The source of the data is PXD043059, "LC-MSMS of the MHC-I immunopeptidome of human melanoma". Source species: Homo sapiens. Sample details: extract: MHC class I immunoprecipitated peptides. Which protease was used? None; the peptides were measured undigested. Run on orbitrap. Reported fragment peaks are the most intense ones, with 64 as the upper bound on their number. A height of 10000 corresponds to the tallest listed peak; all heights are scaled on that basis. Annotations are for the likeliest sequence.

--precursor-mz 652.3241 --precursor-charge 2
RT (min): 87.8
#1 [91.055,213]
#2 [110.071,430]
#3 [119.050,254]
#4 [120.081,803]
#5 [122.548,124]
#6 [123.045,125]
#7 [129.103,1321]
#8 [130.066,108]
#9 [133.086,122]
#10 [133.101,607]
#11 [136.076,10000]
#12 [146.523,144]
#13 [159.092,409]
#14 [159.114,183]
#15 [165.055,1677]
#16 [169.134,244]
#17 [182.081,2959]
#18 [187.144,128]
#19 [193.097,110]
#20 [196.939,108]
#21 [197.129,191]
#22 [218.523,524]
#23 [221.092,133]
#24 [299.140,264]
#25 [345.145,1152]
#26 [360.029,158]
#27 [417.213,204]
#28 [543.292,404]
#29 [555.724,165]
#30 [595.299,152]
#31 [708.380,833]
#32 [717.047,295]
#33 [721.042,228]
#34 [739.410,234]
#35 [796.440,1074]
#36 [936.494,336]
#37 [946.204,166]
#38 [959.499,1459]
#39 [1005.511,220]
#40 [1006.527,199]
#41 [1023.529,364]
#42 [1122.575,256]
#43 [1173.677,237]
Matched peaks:
- 182.08: y1+
- 345.15: y2+
- 543.29: b4+
- 739.41: b6+
- 796.44: b7+
- 959.50: b8+
- 1122.58: b9+
- 169.13: int. PV-CO
- 193.10: int. GY-CO
- 197.13: int. PV
- 221.09: int. GY
- 417.21: int. PVGY
- 136.08: imm Y
- 159.09: imm W
Proposed peptide: KLWDPVGYYY
Match probability: 99%
PTMs: none
Molecular formula: C66H86N12O16
Precursor mass error: +4.0 ppm
Bond coverage: 5 of 9
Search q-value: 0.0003
Taxon: Homo sapiens
Measured neutral mass: 1302.634 Da